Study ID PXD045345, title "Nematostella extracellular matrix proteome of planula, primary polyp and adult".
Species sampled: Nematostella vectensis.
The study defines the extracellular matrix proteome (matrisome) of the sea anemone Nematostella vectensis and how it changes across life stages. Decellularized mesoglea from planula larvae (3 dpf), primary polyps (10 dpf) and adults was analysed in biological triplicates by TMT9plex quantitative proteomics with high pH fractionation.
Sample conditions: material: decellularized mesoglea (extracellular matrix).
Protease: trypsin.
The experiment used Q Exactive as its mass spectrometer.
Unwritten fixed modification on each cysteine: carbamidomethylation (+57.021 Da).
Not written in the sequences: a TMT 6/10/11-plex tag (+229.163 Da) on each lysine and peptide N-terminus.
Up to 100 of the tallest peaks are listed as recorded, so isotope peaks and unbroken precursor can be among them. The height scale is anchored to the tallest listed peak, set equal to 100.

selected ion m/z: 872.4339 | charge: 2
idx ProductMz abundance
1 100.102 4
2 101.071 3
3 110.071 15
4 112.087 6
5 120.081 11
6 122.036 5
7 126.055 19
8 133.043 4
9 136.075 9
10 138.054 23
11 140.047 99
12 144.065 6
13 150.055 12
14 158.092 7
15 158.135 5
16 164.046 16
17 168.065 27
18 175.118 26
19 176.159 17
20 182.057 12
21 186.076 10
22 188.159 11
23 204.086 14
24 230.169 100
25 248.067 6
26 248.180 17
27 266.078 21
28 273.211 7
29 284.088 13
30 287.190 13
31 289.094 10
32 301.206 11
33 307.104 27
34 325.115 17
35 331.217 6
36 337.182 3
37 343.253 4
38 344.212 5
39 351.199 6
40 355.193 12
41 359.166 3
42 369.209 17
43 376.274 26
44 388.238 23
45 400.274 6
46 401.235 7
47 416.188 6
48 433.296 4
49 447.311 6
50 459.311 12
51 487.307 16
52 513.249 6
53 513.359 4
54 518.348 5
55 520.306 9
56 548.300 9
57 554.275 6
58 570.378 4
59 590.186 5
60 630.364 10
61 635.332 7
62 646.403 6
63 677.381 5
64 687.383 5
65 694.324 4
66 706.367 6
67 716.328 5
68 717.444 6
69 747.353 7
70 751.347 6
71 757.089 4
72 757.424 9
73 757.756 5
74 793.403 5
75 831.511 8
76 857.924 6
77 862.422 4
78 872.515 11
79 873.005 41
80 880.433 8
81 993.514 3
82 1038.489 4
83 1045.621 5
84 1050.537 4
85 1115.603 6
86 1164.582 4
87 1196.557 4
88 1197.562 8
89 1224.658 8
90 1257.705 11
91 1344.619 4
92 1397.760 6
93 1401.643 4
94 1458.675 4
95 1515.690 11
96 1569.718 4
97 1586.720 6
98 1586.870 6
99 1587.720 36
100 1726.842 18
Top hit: GGGFSASSLGGGFGGGSR (confidence 90%)
Monoisotopic mass: 1742.8539 Da; Precursor error: -0.4 ppm; Explained intensity: 23%; Cleavages seen: 12 of 17; Order not shown by the fragments: F13-S17
Fragment annotation: R-NH3 immonium 112.087; F immonium 120.081; y1-NH3 158.092; y1 175.118; cleaved tag 230.169; b1 287.190; b2 344.212; y4-NH3 359.166; b3 401.235; y5-NH3 416.188; a4 520.306; b4 548.300; b5 635.332; y8 694.324; b6 706.367; y9 751.347; b7 793.403; b8-H2O 862.422; b8 880.433; b9 993.514; y12 1038.489; b10 1050.537; b12 1164.582; y14 1196.557